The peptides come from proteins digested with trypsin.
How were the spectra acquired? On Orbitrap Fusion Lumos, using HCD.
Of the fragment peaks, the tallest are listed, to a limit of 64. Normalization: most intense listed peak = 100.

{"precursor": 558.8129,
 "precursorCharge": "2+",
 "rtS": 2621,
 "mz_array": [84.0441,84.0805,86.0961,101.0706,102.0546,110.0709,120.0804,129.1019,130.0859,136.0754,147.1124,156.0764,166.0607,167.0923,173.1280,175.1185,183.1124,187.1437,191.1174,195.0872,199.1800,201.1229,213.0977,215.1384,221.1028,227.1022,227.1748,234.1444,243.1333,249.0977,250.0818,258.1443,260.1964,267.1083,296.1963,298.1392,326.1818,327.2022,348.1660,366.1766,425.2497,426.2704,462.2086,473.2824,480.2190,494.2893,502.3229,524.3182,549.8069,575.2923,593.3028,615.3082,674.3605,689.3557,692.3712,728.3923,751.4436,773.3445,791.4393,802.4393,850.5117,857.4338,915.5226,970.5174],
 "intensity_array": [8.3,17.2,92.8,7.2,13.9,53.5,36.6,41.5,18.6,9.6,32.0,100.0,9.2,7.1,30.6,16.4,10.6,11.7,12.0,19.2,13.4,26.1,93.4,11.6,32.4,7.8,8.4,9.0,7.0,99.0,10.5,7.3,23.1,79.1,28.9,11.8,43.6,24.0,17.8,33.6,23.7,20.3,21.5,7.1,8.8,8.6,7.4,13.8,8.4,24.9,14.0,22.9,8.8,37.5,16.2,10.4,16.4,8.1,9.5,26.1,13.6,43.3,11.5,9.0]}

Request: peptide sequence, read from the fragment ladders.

With m/z 558.8129 and charge 2+, the precursor has a neutral mass of 1115.611 Da.

y ladder from the C-terminus, baseline water + proton = 19.018:
y1 156.0764: +137.0586 = H
y2 213.0977: +57.0213 = G
y3 326.1818: +113.0841 = L/I
y4 425.2497: +99.0679 = V
y5 524.3182: +99.0685 = V
y7 751.4436: +227.1254 = a gap that fits A + R, or L/I + N, or Q + V (order open)
y8 850.5117: +99.0681 = V
Delta mass, final y ion to intact peptide (MH+): 266.11 = a gap that fits E + H (order open)

Series: b; read from: N-terminus; start: a proton (1.007):
b2 267.1083: +266.1010 = a gap that fits E + H (order open)
b3 366.1766: +99.0683 = V
b4 480.2190: +114.0424 = N
b5 593.3028: +113.0838 = L/I
b6 692.3712: +99.0684 = V
b7 791.4393: +99.0681 = V
From the last b ion up to MH+ less water: 307.17 = a stretch of undetermined residues

Putting the steps together: (266.1010 Da)VNLVVLGH. This is not a full sequence. Each L may be isoleucine.

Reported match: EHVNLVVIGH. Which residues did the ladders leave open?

EH weighs 266.102, for the gap of 266.1010.
The whole peptide comes to 1115.609 Da, against 1115.611 measured.

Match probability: 0.99
Fragment ions:
84.0441 → E-H2O immonium
86.0961 → L/I immonium
102.0546 → a(1)
110.0709 → H immonium
156.0764 → y(1)
195.0872 → y(2)-H2O
213.0977 → y(2)
249.0977 → b(2)-H2O
267.1083 → b(2)
326.1818 → y(3)
327.2022 → int(VNL)
348.1660 → b(3)-H2O
366.1766 → b(3)
425.2497 → y(4)
426.2704 → int(VNLV)
462.2086 → b(4)-H2O
480.2190 → b(4)
494.2893 → y(9)^2+
524.3182 → y(5)
549.8069 → parent-H2O^2+
575.2923 → b(5)-H2O
593.3028 → b(5)
674.3605 → b(6)-H2O
692.3712 → b(6)
751.4436 → y(7)
791.4393 → b(7)
850.5117 → y(8)